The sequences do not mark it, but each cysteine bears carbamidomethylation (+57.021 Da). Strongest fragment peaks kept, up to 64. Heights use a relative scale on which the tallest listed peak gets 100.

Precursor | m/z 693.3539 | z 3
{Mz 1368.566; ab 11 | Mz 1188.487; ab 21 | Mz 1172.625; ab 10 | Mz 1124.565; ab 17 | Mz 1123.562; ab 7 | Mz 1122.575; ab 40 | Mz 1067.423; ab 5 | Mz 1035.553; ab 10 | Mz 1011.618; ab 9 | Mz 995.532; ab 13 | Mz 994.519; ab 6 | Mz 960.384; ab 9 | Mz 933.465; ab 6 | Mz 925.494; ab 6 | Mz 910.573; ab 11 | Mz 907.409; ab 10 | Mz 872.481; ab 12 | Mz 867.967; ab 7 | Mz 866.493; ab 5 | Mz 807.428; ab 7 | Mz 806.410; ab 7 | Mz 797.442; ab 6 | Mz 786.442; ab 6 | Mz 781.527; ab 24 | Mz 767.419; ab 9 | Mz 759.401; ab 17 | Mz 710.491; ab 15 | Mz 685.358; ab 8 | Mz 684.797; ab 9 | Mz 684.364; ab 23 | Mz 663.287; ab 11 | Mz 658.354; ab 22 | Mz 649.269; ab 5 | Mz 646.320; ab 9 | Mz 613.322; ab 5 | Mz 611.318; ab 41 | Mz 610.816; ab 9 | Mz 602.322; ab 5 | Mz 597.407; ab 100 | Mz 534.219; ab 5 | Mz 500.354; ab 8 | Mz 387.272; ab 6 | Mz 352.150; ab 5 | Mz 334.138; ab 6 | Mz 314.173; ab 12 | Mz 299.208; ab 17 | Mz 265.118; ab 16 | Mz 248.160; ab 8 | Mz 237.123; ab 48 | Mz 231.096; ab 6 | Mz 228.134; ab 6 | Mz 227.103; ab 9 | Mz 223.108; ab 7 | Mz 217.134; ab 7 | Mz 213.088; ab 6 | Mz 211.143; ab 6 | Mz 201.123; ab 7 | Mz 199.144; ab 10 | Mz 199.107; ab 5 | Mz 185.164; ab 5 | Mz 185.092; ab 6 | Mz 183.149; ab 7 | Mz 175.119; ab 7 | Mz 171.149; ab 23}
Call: GGDNYRPFCTEALPLLVR (confident, 99%)
PTMs: only the fixed ones
Elemental formula: C92H144N26O27S
Calculated mass: 2077.0415 Da
Matched intensity: 35%
Precursor neutral mass: 2077.040 Da
Annotated peaks: 175.119 [y1]; 299.208 [y5^2]; 314.173 [EAL internal]; 387.272 [y3]; 500.354 [y4]; 534.219 [b9^2]; 597.407 [y5]; 649.269 [b11^2]; 663.287 [b6]; 684.797 [b12^2]; 710.491 [y6]; 781.527 [y7]; 786.442 [y13^2]; 867.967 [y14^2]; 907.409 [b8]; 910.573 [y8]; 1011.618 [y9]; 1067.423 [b9]; 1368.566 [b12]

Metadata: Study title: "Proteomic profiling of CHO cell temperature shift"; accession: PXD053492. Sample from Cricetulus griseus. Experimental condition: strain: CHO-K1 (monoclonal antibody producing); material: cells; medium: SFM-II; treatment: 37 °C (no shift). enzyme=trypsin. Spectra were acquired by HCD fragmentation; the instrument was Orbitrap Eclipse.